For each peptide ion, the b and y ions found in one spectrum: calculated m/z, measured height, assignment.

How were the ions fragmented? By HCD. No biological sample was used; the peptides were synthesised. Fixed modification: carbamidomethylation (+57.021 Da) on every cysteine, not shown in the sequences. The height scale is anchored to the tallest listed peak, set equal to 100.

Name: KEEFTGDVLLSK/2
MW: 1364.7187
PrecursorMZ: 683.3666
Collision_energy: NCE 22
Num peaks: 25
147.113 25 y1
234.145 100 y2
258.145 22 b2
347.229 40 y3
387.187 25 b3
453.714 3 b8^2+
460.313 16 y4
510.256 7 b9^2+
534.256 16 b4
559.381 46 y5
566.798 9 b10^2+
610.314 9 b11^2+
619.319 6 y11^2+
635.304 12 b5
692.325 1 b6
731.430 24 y7
807.352 25 b7
832.477 24 y8
906.420 12 b8
979.546 24 y9
1019.504 19 b9
1108.589 45 y10
1132.589 33 b10
1219.620 15 b11
1237.631 60 y11

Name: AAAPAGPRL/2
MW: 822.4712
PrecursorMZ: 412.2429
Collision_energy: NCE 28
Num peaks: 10
143.081 30 b2
214.119 9 b3
305.687 100 y6^2+
341.206 10 y7^2+
385.256 3 y3
442.277 20 y4
513.314 32 y5
610.367 68 y6
681.404 13 y7
752.441 2 y8

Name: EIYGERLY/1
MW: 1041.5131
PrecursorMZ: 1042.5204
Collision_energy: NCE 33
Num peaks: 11
243.134 26 b2
295.165 11 y2
406.197 9 b3
451.266 56 y3
463.219 5 b4
592.261 6 b5
637.330 13 y5
748.362 100 b6
800.394 15 y6
861.446 36 b7
913.478 68 y7

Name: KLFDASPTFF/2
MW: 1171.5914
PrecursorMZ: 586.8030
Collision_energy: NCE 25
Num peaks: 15
166.086 57 y1
242.186 2 b2
313.155 72 y2
389.255 4 b3
430.729 5 b8^2+
504.263 5 b9^2+
511.255 23 y4
575.319 14 b5
598.287 13 y5
662.351 29 b6
669.324 1 y6
759.404 2 b7
860.451 100 b8
931.420 2 y8
1007.520 58 b9

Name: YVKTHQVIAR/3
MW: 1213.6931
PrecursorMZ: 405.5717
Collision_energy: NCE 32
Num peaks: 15
175.119 71 y1
246.156 29 y2
263.139 16 b2
315.174 6 b5^2+
359.240 65 y3
362.217 90 y6^2+
379.203 10 b6^2+
412.741 45 y7^2+
458.309 84 y4
476.788 81 y8^2+
526.322 42 y9^2+
586.367 100 y5
629.341 6 b5
723.426 61 y6
824.474 55 y7

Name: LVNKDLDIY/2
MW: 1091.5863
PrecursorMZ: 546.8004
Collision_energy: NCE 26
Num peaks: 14
182.081 96 y1
213.160 24 b2
295.165 13 y2
327.203 2 b3
399.721 16 b7^2+
455.298 2 b4
456.263 5 b8^2+
570.325 5 b5
683.409 10 b6
766.398 3 y6
798.436 100 b7
880.441 53 y7
911.520 63 b8
979.509 7 y8

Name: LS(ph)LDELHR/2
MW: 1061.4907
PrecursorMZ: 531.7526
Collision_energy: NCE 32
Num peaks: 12
175.119 47 y1
277.656 5 y4^2+
281.090 7 b2
312.178 36 y2
335.169 15 y5^2+
391.711 9 y6^2+
425.262 38 y3
475.211 3 y7^2+
554.305 64 y4
669.331 100 y5
782.416 26 y6
949.414 5 y7